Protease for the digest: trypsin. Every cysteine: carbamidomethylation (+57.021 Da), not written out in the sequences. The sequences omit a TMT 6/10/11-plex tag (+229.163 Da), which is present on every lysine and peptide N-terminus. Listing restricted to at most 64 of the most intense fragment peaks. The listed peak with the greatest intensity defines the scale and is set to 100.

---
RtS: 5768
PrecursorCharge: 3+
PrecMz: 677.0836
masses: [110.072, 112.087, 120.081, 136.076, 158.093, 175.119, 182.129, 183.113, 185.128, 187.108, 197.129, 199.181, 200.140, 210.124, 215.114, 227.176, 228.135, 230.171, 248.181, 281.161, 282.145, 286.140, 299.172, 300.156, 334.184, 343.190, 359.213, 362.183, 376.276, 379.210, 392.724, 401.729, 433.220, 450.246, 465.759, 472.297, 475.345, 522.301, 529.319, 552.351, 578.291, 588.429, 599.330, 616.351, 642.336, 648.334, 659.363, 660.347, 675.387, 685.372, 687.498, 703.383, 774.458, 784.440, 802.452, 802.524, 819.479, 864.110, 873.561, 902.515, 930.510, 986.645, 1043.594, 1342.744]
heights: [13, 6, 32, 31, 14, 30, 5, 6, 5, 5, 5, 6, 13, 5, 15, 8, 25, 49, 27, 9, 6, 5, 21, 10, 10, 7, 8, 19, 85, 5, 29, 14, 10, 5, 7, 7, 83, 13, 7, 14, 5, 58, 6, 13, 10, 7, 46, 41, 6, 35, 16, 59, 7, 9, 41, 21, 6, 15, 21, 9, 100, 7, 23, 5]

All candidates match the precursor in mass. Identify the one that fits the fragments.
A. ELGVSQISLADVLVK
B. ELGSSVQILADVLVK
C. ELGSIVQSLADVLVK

B
Tally of matched b and y ions: 12 for A, 16 for B and 13 for C.

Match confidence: very high, 99%
Fragment assignments: 185.128 is int. LA, 187.108 is int. SV, 199.181 is int. IL-CO, 200.140 is int. VQ-CO, 227.176 is int. IL, 228.135 is int. VQ, 230.171 is intact tag, 286.140 is int. ADV, 300.156 is int. LAD, 359.213 is b(1), 376.276 is y(1), 472.297 is b(2), 475.345 is y(2), 529.319 is b(3), 588.429 is y(3), 616.351 is b(4), 675.387 is a(5), 685.372 is b(5)-H2O, 687.498 is y(4), 703.383 is b(5), 774.458 is a(6), 784.440 is b(6)-H2O, 802.452 is b(6), 802.524 is y(5), 873.561 is y(6), 902.515 is a(7), 930.510 is b(7), 986.645 is y(7), 1043.594 is b(8), 1342.744 is b(11)